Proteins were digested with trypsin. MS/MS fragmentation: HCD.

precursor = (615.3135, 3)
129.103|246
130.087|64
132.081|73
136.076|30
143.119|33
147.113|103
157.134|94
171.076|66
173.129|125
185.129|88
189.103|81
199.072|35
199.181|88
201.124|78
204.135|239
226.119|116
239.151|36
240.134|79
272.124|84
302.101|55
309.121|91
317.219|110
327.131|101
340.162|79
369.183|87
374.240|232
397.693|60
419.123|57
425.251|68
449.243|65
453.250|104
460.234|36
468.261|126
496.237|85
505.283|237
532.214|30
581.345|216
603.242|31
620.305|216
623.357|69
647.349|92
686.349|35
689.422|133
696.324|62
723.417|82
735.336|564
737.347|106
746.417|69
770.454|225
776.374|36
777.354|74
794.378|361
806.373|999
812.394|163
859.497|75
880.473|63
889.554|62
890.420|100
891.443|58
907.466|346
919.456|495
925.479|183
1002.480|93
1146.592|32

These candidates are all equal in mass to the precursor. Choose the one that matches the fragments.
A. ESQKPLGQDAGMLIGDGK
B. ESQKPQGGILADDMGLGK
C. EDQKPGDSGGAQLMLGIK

B fits best.

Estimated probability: 99%
Peak identities:
147.113 y1+
204.135 y2+
317.219 y3+
374.240 y4+
505.283 y5+
620.305 y6+
735.336 y7+
806.373 y8+
919.456 y9+
460.234 y9++
1146.592 y12+
686.349 y14++
812.394 b8+
925.479 b9+
129.103 y1-H2O+
130.087 y1-NH3+
199.072 b2-H2O+
327.131 b3-H2O+
369.183 b7-H2O++
794.378 b8-H2O+
397.693 b8-H2O++
907.466 b9-H2O+
157.134 internal-LA-CO
185.129 internal-LA
226.119 internal-PQ
302.101 internal-ADD
340.162 internal-PQGG
419.123 internal-DDMG
453.250 internal-PQGGI